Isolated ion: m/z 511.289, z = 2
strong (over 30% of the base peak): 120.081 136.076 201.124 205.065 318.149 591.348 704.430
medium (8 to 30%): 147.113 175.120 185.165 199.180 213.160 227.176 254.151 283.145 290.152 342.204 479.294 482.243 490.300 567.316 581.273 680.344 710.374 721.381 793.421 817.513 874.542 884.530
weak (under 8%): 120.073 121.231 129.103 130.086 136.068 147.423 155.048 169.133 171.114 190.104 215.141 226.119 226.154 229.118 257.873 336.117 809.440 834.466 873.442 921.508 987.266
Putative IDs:
1) M[+15.9949]GLITTTIR [0.99]
Modified residues: oxidation on M1
Elemental formula: C43H80N12O14S
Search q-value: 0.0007
Species: Trichoplusia ni
Measured neutral mass: 1020.563 Da
Residues the ladder does not order: T6-I8
Matched peaks: 171.114 internal-GL | 175.120 y1 | 199.180 internal-LI-CO | 205.065 b2 | 215.141 internal-IT | 227.176 internal-LI | 254.151 b3-CH4SO | 290.152 a3 | 318.149 b3 | 479.294 p-CH4SO^2 | 490.300 y4 | 591.348 y5 | 704.430 y6 | 817.513 y7 | 874.542 y8

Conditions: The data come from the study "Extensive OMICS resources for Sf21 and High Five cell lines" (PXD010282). Organisms in this study: Spodoptera frugiperda and Trichoplusia ni. The sample: strain: High Five; material: cells; extract: tryptic peptides, high pH reversed-phase prefractionated; method: MaxQuant Andromeda peak list, HCD FTMS. Proteins were cut into peptides with trypsin. Fragment peaks have been charge-reduced to 1+ wherever their charge could be determined.